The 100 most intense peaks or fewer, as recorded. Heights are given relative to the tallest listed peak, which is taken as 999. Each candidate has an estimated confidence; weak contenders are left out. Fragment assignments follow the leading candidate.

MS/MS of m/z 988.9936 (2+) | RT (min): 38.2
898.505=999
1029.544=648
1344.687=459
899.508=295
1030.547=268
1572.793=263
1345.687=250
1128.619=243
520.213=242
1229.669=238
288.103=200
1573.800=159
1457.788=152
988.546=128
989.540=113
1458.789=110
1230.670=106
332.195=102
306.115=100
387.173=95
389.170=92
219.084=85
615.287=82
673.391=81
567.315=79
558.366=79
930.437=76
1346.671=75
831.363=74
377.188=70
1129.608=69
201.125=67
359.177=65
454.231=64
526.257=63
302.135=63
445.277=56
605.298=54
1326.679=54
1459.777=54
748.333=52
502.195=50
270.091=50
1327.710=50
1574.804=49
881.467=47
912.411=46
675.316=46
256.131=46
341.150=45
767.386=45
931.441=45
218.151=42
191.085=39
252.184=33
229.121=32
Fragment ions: y2 +AK at 218.151, y3 +N at 332.195, y4 +I at 445.277, y5 +L at 558.366, y6 +D at 673.391, y8 +PQ at 898.505, y9 +M at 1029.544, y10 +V at 1128.619, y11 +T at 1229.669, y12 +D at 1344.687, y13 +I at 1457.788, y14 +D at 1572.793, b2 +MS at 219.084, b3 +S at 306.115, b5 +VD at 520.213, b7 +ID at 748.333, y2-NH3 at 201.125, y8-NH3 at 881.467, y12-H2O at 1326.679, b3-H2O at 288.103, b4-H2O at 387.173, b5-H2O at 502.195, b6-H2O at 615.287, b8-H2O at 831.363, b9-H2O at 930.437, a2 at 191.085, int. DI at 229.121, int. SVD at 302.135, int. PQD at 341.150, int. SSVD at 389.170, int. PQDL at 454.231, int. PQDLI at 567.315, y8 isotope at 899.508, b9-H2O isotope at 931.441, y9 isotope at 1030.547, y11 isotope at 1230.670, y12 isotope at 1345.687, y13 isotope at 1458.789, y14 isotope at 1573.800, y14 2nd isotope at 1574.804
Plausible peptides:
1) MSSVDIDTVMPQDLINAK, 99%
Theoretical neutral mass: 1975.9595 Da | Precursor error: +6.7 ppm | Share of listed intensity explained: 86% | Bond coverage: 14 of 17 | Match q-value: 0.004 | Measured neutral mass: 1975.973 Da

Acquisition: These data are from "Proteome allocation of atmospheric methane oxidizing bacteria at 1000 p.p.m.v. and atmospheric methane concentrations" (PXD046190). The study covers Methylocystis rosea SV97 and Methylocapsa palsarum. Conditions of this sample: strain: MG08; material: cells from filter culture. Protein cleavage by trypsin. Instrument used: Orbitrap Exploris 480. Fragmentation used: HCD.